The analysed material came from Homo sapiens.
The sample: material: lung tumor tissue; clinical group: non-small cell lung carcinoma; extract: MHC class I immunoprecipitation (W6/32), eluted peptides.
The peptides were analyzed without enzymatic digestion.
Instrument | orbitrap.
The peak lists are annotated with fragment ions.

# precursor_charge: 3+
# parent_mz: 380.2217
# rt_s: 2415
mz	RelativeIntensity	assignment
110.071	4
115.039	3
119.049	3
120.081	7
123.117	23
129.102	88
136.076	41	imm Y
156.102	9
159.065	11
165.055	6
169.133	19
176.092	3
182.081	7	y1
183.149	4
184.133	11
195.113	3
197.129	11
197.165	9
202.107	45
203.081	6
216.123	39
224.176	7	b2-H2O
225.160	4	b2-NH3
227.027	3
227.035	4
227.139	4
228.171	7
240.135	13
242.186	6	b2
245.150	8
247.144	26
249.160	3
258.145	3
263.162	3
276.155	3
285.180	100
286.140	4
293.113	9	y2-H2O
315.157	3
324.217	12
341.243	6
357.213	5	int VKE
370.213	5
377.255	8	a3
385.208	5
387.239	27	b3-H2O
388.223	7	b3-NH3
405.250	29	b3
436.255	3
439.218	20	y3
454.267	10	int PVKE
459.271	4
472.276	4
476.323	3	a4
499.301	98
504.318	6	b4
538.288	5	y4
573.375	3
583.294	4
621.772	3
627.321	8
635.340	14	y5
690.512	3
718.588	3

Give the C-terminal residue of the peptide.
Residue: tyrosine (Y).

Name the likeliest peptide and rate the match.
* KLYVPVKEY (confident)

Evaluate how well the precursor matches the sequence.
The theoretical m/z is 380.2217, which gives an error of -0.1 ppm.

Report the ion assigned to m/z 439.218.
m/z 439.218 represents y3, namely the last 3 residues (KEY), charge 1+.

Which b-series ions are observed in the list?
b2, b3 and b4.

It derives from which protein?
KH domain-containing RNA-binding protein QKI (QKI, Q96PU8), residues 85 to 93.